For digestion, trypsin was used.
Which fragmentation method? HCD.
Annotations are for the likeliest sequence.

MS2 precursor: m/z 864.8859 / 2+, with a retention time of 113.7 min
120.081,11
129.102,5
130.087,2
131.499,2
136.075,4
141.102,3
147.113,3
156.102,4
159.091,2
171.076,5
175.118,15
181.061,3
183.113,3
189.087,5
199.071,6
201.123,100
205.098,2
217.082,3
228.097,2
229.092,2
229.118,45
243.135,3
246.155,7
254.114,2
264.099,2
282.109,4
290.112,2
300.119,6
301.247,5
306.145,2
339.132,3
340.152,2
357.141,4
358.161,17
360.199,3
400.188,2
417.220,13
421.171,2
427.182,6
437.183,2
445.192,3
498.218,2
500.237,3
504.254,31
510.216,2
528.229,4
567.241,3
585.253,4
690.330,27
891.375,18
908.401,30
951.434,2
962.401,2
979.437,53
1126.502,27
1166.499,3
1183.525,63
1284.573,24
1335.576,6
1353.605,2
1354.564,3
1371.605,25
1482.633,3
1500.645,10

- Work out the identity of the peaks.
  y1 +R (175.118), y2 +A (246.155), y3 +N (360.199), y4 +G (417.220), y5 +S (504.254), y6 +W (690.330), y7 +W(+31.99) (908.401), y8 +A (979.437), y9 +F (1126.502), y10 +G (1183.525), y11 +T (1284.573), y12 +S (1371.605), y13 +E (1500.645), b2 +DI (229.118), b3 +E (358.161), b4 +S (445.192), y7-NH3 (891.375), y8-NH3 (962.401), y10-NH3 (1166.499), y12-H2O (1353.605), y13-H2O (1482.633), b3-H2O (340.152), b4-H2O (427.182), b5-H2O (528.229), b6-H2O (585.253), a2 (201.123), int. ST-H2O (171.076), int. ST (189.087), int. ES-H2O (199.071), int. GF (205.098), int. ES (217.082), int. IE (243.135), int. AW(+31.99) (290.112), int. TGF (306.145), int. FAW(+31.99) (437.183), immonium F (120.081), immonium W (159.091)

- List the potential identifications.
  DIESTGFAW(+31.99)WSGNAR
Certainty: good, 90%

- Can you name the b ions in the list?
  b2, b3 and b4.